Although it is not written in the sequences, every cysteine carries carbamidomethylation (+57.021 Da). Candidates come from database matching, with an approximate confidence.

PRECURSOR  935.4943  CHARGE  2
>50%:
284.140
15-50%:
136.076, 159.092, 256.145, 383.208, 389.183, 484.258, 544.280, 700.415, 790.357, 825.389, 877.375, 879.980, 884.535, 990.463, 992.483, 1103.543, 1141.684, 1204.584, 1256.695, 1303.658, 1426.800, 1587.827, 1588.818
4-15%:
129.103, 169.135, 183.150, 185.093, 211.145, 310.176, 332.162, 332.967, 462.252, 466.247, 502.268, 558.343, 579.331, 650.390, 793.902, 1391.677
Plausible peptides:
1. LGIPWVTILSMDSFYK | secure
Modifications: none
Formula: C90H136N18O23S
Monoisotopic mass: 1868.9746 Da
Mass error: -0.3 ppm
Share of listed intensity explained: 40%
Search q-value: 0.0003
Residues the ladder does not order: L1-I3, P4-W5, S10-D12, S13-F14, Y15-K16
Fragment matches: 310.176 (y2+) | 544.280 (y4+) | 877.375 (y7+) | 990.463 (y8+) | 1103.543 (y9+) | 1204.584 (y10+) | 1303.658 (y11+) | 793.902 (y13++) | 129.103 (y1-H2O+) | 332.162 (LSM internal) | 383.208 (PWV internal) | 484.258 (PWVT internal) | 136.076 (imm. Y) | 159.092 (imm. W)
Apparently also in the isolation window: IPSFGIDGTVALAAGLNVR/2 at m/z 936.03, with 211.145 (b2+) | 502.268 (b5+) | 700.415 (y7+) | 884.535 (y9+) | 1256.695 (y13+) | 1426.800 (y15+)

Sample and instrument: Digestion enzyme: trypsin. Fragmentation mode: HCD.